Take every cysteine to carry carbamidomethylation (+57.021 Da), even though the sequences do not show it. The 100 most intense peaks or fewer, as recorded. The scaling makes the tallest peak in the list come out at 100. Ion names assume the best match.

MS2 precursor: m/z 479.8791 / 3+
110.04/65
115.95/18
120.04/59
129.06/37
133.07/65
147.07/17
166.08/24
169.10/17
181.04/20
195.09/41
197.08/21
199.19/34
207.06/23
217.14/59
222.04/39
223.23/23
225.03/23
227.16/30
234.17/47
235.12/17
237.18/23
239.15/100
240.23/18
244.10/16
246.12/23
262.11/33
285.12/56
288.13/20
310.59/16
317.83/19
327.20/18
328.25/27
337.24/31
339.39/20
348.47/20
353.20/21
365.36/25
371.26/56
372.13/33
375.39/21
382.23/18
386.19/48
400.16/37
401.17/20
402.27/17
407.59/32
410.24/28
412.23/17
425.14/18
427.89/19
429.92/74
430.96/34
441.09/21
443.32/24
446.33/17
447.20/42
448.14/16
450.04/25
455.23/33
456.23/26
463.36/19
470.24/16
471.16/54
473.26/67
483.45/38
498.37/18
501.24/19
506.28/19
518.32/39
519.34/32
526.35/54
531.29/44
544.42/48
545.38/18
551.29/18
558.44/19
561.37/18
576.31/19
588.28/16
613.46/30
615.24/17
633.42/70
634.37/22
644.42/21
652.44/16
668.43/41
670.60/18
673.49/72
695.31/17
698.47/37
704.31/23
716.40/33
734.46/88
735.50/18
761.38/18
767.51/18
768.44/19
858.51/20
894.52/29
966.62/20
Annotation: y1 +K (147.07), y2 +S (234.17), y3 +H (371.26), y4 +F (518.32), y5 +D (633.42), y6 +T (734.46), y7 +C (894.52), y8++ +A (483.45), b2 +TH (239.15), b3 +F (386.19), b4 +S (473.26), b4++ (237.18), b5 +A (544.42), b6 +C (704.31), b4-H2O (455.23), H immonium (110.04), F immonium (120.04), b5 M+1 (545.38), y5 M+1 (634.37), y6 M+1 (735.50)
Proposed peptide: THFSACTDFHSK (confident)
Share of listed intensity explained: 30% | Cleavages seen: 10 of 11 | Source protein: CHCH domain-containing protein (TGME49_285510, S8F8M0) | Location: 31-42 | Protein's organism: Toxoplasma gondii | Measured neutral mass: 1436.615 Da | Stretches of unproven order: T1-H2

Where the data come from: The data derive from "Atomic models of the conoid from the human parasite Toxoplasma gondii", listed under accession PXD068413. The material is from Toxoplasma gondii. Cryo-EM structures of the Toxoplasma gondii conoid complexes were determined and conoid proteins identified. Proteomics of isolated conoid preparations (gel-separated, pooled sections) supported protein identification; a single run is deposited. Peptides were produced with trypsin as the protease. Spectrometer: Orbitrap Eclipse. Fragment m/z values are accurate only to about 0.5.